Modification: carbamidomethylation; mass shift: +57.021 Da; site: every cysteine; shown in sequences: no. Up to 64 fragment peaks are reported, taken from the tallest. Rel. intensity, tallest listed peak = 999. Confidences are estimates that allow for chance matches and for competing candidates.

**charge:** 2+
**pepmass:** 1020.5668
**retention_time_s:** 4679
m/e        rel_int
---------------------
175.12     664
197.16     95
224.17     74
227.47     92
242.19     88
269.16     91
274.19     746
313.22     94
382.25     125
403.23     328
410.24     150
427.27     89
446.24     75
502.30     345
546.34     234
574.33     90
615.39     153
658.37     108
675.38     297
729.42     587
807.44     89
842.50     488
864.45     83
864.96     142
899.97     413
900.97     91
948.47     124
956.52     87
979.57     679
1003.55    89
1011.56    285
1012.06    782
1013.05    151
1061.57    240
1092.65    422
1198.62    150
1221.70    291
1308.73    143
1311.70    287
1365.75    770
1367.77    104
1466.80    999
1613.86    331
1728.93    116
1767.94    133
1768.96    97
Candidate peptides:
1) KLANFTGSELHLNIVEVR, probability 0.99
PTMs: none
Calculated mass: 2039.1164 Da
Intensity explained: 89%
Protein: Small ribosomal subunit protein uS3 (rpsC, A1B033)
Position in protein: 90-107
Residues the ladder does not order: none
Fragment ions:
ion	m/z
y1	175.12
b2-H2O	224.17
b2	242.19
y2	274.19
b3	313.22
y3	403.23
b4-NH3	410.24
b4	427.27
internal LANF	446.24
y4	502.30
a5	546.34
b5	574.33
y5	615.39
b6	675.38
y6	729.42
y14^2	807.44
y7	842.50
y15^2	864.45
y15^2+i	864.96
y16^2	899.97
b9	948.47
y17^2	956.52
y8	979.57
prec-H2O^2	1011.56
prec-NH3^2	1012.06
b10	1061.57
y9	1092.65
b11	1198.62
y10	1221.70
y11	1308.73
b12	1311.70
y12	1365.75
y13	1466.80
y14	1613.86

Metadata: Sample source (organism): Paracoccus denitrificans PD1222. Recorded for this sample: strain: PD1222; material: cells; time: mid-exponential phase; extract: SDS lysate, tryptic peptides (SP3). Protease used: trypsin. Instrument = Q Exactive.